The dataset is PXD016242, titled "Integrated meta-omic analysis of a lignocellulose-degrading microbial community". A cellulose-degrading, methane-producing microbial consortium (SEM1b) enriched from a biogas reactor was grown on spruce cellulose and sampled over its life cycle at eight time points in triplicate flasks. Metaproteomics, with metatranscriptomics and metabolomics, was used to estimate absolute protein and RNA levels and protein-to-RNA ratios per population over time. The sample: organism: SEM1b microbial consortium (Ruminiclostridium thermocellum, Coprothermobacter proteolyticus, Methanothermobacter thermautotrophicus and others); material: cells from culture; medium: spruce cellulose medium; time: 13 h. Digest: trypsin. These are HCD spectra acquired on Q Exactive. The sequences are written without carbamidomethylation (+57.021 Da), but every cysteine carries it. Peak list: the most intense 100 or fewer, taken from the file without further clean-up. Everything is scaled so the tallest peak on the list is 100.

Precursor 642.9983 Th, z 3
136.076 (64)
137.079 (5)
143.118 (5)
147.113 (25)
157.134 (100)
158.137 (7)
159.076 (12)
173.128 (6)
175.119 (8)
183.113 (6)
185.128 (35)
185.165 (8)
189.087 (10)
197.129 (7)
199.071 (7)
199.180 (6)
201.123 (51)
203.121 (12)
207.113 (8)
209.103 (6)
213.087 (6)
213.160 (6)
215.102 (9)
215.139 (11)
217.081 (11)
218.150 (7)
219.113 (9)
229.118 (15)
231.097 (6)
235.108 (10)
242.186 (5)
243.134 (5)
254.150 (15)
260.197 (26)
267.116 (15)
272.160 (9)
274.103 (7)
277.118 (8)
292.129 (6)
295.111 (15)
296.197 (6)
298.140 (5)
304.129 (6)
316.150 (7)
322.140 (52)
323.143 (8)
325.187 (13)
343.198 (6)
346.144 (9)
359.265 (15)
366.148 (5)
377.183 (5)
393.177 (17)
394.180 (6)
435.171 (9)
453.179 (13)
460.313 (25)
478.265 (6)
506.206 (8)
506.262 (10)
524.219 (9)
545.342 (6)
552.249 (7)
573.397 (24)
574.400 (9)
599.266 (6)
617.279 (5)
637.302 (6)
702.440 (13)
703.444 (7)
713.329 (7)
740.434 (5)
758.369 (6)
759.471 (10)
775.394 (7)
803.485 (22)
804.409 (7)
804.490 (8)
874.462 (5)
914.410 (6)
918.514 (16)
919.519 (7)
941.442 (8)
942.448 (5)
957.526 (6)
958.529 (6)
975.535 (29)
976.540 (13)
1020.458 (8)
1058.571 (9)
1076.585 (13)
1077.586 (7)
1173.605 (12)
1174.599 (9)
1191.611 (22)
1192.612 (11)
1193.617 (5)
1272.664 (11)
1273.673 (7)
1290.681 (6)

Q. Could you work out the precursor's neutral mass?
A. It is 1925.973 Da, since (m/z − 1.00728) × 3 gives that value.

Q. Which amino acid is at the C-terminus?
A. Lysine, K.

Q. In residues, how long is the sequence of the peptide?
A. The peptide is 18 residues long.

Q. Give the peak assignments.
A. y1 147.113, y2 260.197, y3 359.265, y4 460.313, y5 573.397, y6 702.440, y7 803.485, y8 918.514, y9 975.535, y10 1076.585, y11 1191.611, y12 1290.681, b2 185.128, b3 272.160, b4 343.198, b5 506.262, b6 637.302, y2-18 242.186, y9-18 957.526, y10-18 1058.571, y11-18 1173.605, y12-18 1272.664, b3-18 254.150, b4-18 325.187, a2 157.134, a5 478.265, SA internal 159.076, IS-28 internal 173.128, IS-18 internal 183.113, VL-28 internal 185.165, DT-28 internal 189.087, LT-18 internal 197.129, DT-18 internal 199.071, IS internal 201.123, AY-28 internal 207.113, TE-18 internal 213.087, VL internal 213.160, VD internal 215.102, LT internal 215.139, DT internal 217.081, TE internal 231.097, AY internal 235.108, EL internal 243.134, YM-28 internal 267.116, DTG internal 274.103, YM internal 295.111, VDT-18 internal 298.140, SAY-18 internal 304.129, VDT internal 316.150, SAY internal 322.140, MVD internal 346.144, AYM internal 366.148, YMV internal 394.180, SAYM internal 453.179, imm Y 136.076, imm Y iso1 137.079, a2 iso1 158.137, SAY internal iso1 323.143, y5 iso1 574.400, y6 iso1 703.444, y7 iso1 804.490, y8 iso1 919.519, y9-18 iso1 958.529, y9 iso1 976.540, y10 iso1 1077.586, y11-18 iso1 1174.599, y11 iso1 1192.612, y11 iso2 1193.617, y12-18 iso1 1273.673

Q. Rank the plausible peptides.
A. AISAYMVDTGDTELTVLK
Estimated probability: 0.99

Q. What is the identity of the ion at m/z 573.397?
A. m/z 573.397 = y5; the last 5 residues (LTVLK), charge 1+.

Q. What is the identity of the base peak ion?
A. m/z 157.134 is identified as a2, representing the first 2 residues (AI), charge 1+, minus CO.

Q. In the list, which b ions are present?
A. b2, b3, b4, b5 and b6.

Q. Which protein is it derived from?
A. Prepilin-type N-terminal cleavage/methylation domain-containing protein (Cthe_1104, A3DEF7, Acetivibrio thermocellus), residues 56 to 73.